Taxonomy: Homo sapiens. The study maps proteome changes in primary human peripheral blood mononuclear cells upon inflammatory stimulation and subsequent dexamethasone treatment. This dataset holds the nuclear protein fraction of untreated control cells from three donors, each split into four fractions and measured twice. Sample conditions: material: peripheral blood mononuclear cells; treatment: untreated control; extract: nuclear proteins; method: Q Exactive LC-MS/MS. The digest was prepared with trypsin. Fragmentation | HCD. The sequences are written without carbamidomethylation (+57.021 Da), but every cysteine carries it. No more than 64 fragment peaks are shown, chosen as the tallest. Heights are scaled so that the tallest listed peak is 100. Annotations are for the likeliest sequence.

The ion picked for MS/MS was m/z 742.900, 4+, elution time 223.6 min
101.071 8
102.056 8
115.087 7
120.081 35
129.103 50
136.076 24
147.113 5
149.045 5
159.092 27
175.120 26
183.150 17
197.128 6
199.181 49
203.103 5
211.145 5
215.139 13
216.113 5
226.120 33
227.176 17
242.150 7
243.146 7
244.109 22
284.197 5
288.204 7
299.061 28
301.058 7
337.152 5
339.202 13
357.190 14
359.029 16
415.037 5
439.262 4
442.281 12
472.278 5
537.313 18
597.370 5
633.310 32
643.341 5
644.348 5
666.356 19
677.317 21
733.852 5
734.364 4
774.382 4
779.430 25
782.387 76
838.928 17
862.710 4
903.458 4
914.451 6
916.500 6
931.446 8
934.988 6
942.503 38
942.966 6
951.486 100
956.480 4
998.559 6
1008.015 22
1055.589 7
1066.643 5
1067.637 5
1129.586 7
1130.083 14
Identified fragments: 175.120 (y1) | 633.310 (y5) | 677.317 (y11++) | 782.387 (y13++) | 838.928 (y14++) | 951.486 (y16++) | 1129.586 (y19++) | 227.176 (b2) | 284.197 (b3) | 779.430 (b20+++) | 942.966 (y16-NH3++) | 199.181 (a2) | 183.150 (LP-CO internal) | 197.128 (IT-H2O internal) | 211.145 (LP internal) | 215.139 (IT internal) | 216.113 (GW-CO internal) | 226.120 (PQ internal) | 242.150 (IQ internal) | 244.109 (GW internal) | 339.202 (LPQ internal) | 357.190 (LGW internal) | 101.071 (imm Q) | 120.081 (imm F) | 159.092 (imm W) | 1130.083 (y19++ M+1)
Ranked matches: {"LLGWIQN(deam)KLPQLPITNFSRDWQSGR": "80%", "LLGWIQ(deam)NKLPQLPITNFSRDWQSGR": "10%"}